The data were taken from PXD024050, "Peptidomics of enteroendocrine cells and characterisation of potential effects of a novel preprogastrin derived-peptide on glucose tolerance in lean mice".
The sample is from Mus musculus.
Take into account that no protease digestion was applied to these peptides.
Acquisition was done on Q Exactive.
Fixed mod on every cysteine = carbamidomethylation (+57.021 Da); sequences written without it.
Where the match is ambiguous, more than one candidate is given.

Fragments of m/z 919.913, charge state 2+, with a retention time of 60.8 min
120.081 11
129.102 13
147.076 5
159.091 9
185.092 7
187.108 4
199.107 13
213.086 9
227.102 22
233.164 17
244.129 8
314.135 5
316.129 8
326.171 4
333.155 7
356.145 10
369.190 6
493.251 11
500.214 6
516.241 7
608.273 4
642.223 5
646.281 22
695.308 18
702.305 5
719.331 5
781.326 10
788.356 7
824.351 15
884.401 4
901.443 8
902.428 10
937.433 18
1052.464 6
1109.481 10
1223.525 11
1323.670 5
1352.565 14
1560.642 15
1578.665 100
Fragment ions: 493.251 = y4, 608.273 = y5 +D, 695.308 = y6 +S, 824.351 = y7 +E, 937.433 = y8 +L, 1052.464 = y9 +D, 1109.481 = y10 +G, 1223.525 = y11 +N, 1352.565 = y12 +E, 1578.665 = y14 +PE, 1560.642 = y14-H2O, 781.326 = y14-NH3++, 233.164 = a2, 199.107 = internal PE-CO, 227.102 = internal PE, 356.145 = internal PEE, 120.081 = imm. F
Candidate sequences:
#1 FIPEENGDLESDNFGR, probability 99%
Theoretical neutral mass: 1837.8119 Da | Share of listed intensity explained: 64% | Bond coverage: 10 of 15 | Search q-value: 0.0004 | Taxon: Mus musculus | Order taken from the database: F1-I2, P3-E4, N13-R16